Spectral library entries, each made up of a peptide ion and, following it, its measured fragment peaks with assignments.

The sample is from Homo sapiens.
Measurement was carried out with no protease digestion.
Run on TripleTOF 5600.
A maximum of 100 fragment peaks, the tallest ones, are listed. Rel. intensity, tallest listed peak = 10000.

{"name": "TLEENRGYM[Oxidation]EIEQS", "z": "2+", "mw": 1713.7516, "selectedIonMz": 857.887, "mzs": [106.052,187.139,187.141,187.143,187.145,187.147,187.149,217.081,217.083,234.107,240.090,240.092,240.103,310.100,328.114,345.135,363.154,431.176,431.194,620.253,620.273,677.310,741.341,743.344,743.356,743.365,743.377,767.305,800.386,896.356,935.443,935.453,935.461,935.472,961.378,961.399,963.441,963.454,963.462,1009.432,1018.477,1018.499,1025.374,1025.399,1025.428,1028.465,1046.480,1046.511,1046.529,1092.433,1110.436,1110.482,1110.496,1110.513,1138.479,1147.532,1147.545,1147.571,1175.488,1175.518,1175.542,1175.577,1221.511,1239.484,1239.502,1239.522,1239.543,1239.556,1239.580,1260.596,1260.623,1260.673,1288.628,1324.580,1324.608,1324.660,1331.613,1349.588,1352.599,1352.622,1352.640,1352.669,1389.660,1389.677,1389.720,1395.612,1417.651,1417.670,1417.690,1436.598,1436.622,1453.639,1481.626,1481.653,1481.675,1481.702,1481.727,1481.756,1696.784,2575.190], "intensities": [1169,1372,1832,2250,1539,1707,2041,1573,1362,1384,1176,1569,1176,1449,1248,1554,1873,1293,1293,1180,4395,1182,1318,1246,1226,1628,1829,1178,2494,1703,2908,2147,1296,2169,1285,1714,3472,1522,1736,1542,1328,2198,2224,4731,1766,1196,4023,1316,1558,1376,1334,4531,3616,2009,2991,1376,3225,1826,1364,8530,4612,1613,1395,1178,6353,9565,7534,6353,3511,1161,1394,1161,1661,1653,2385,1417,1183,1185,9160,8252,6777,4592,3435,1945,1440,1683,4451,2708,2708,1215,1700,2245,5503,10000,6484,7246,2267,1229,1553,1245], "assignment": ["","","","","a2","","","y2-NH3","","y2","","","","","","y3-H2O","y3","","","","b10^2","","b12^2","","","b6","","","b7","","","a8","","","","","","b8","","","","","","","","","b9-CH4SO","","","","","b9","","","","","","","","","","","b10-H2O","","","b10","","","","","","","","","a11","","","","","b11","","","","","","","b12-CH4SO","","","","y12-CH4SO","","","b12","","","","","",""]}
ID confidence: 99%

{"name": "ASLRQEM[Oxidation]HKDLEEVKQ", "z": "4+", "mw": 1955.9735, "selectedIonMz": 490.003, "mzs": [110.073,129.104,131.083,147.077,201.125,228.172,259.094,275.172,357.221,363.791,374.243,408.788,453.788,503.284,606.795,614.312,614.329,629.318,632.334,662.308,685.367,806.415,834.423,841.920,851.451,970.488,1125.585,1448.688,1454.708,1512.736,1583.756,1611.783,1663.808,1685.831,1798.913,1821.946,1867.928,1874.974,1891.982,1894.936,1937.962,1949.799,1955.984], "intensities": [116,761,108,316,130,145,315,394,135,213,264,140,795,305,137,126,221,333,104,152,303,135,111,117,139,185,118,109,222,132,185,186,103,134,551,142,207,145,565,103,605,181,10000], "assignment": ["imm H","","a2","y1","","","","y2","","","y3","","","y4","b10^2","y5-H2O","","y15^3","y5","","b6","","y13-H2O^2","b14^2","","","y9","","b12","","b13","","","y13","y14","y15-CH4SO","y15-H2O","","","","","",""]}
ID confidence: 99%

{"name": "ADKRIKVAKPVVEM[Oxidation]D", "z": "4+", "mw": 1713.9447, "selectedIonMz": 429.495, "mzs": [129.102,134.045,169.133,187.070,195.076,197.127,201.122,213.086,217.081,229.117,268.175,281.079,296.196,312.154,328.114,346.124,380.234,398.287,399.270,406.261,415.314,445.194,470.264,526.290,526.381,544.261,597.462,607.443,625.448,641.316,641.408,668.493,696.486,712.452,811.517,824.580,882.536,882.564,1010.618,1020.615,1107.739,1109.710,1119.767,1121.663,1178.764,1206.789,1277.841,1285.714,1305.844,1317.794,1335.810,1406.883,1416.867,1434.887,1464.837,1517.917,1535.925,1563.905,1579.916,1581.913,1585.993,1632.939,1650.951,1696.939,1714.947], "intensities": [636,601,236,118,223,221,107,204,220,131,107,146,153,133,236,249,223,144,142,135,140,434,156,112,291,262,180,245,186,884,103,130,380,442,243,533,294,156,969,130,186,133,153,170,458,482,527,222,701,298,188,414,267,1901,728,1062,295,299,225,3508,415,1532,7861,1107,10000], "assignment": ["","y1","","b2","","","","","y2-CH4SO","","","y2","PVV internal","","","y3-CH4SO","","KRI internal","","b7^2","","y4-CH4SO","","","KRIK internal","y5-CH4SO","","","","y6-CH4SO","","","","b6","b7","","","b8","","","","","","","","b11","a12","","b12","","","a13","b13-H2O","b13","","b14-CH4SO","","b14-H2O","y14-CH4SO","b14","","","","","precursor"]}
ID confidence: 99%

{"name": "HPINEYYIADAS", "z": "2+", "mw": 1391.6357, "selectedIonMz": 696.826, "mzs": [110.070,136.075,159.074,177.084,177.092,187.069,235.117,244.087,256.090,258.108,274.101,292.113,300.154,325.180,325.197,327.136,330.189,345.139,348.195,407.154,416.237,449.207,449.219,454.236,459.209,462.245,463.216,476.229,515.755,515.777,545.283,551.267,570.210,573.267,573.280,573.294,591.271,591.287,591.317,617.287,617.301,644.297,650.769,659.767,659.780,665.781,674.785,687.816,708.339,708.358,708.376,726.329,726.352,736.326,736.346,736.357,754.351,780.344,780.361,785.363,852.323,871.377,871.397,871.409,871.423,889.391,889.414,889.434,893.441,899.373,899.389,899.401,899.418,899.435,917.402,917.423,984.480,1002.514,1012.467,1012.490,1012.525,1030.460,1030.485,1030.503,1030.557,1083.508,1083.524,1101.520,1101.540,1198.531,1198.553,1216.500,1216.532,1216.550,1216.568,1216.592,1348.507,1392.561,1392.677,1834.889], "intensities": [308,2683,372,464,321,972,1849,303,340,552,912,352,1478,403,345,278,1873,519,281,367,369,602,426,618,1157,432,447,348,1189,335,430,651,306,691,589,412,445,1886,487,562,281,391,541,359,790,682,1593,728,729,381,359,434,397,1923,665,992,5059,340,303,293,308,306,558,719,952,427,922,431,319,549,1526,1063,2168,707,6914,10000,363,445,491,865,326,287,2017,2644,413,293,458,1008,1980,703,1316,306,1401,875,1846,923,399,324,319,363], "assignment": ["imm H","imm Y","y2-H2O","y2","","AD internal","b2","","","ADA internal","y3-H2O","y3","IAD internal","","","YY internal","b3-H2O","y4-H2O","","NEY internal","","","","","b7^2","b4","YIAD internal","y5","b8^2","","","b9^2","","","b5-H2O","","","b5","","PINEY internal","","b11^2","","","","","","precursor-H2O^2","","","","","a6","","b6-H2O","","b6","","","","","","","","","","a7","","","","","b7-H2O","","","","b7","","","","b8-H2O","","","","b8","","","b9-H2O","","b9","","b10-H2O","","","","b10","","","","",""]}
ID confidence: 99%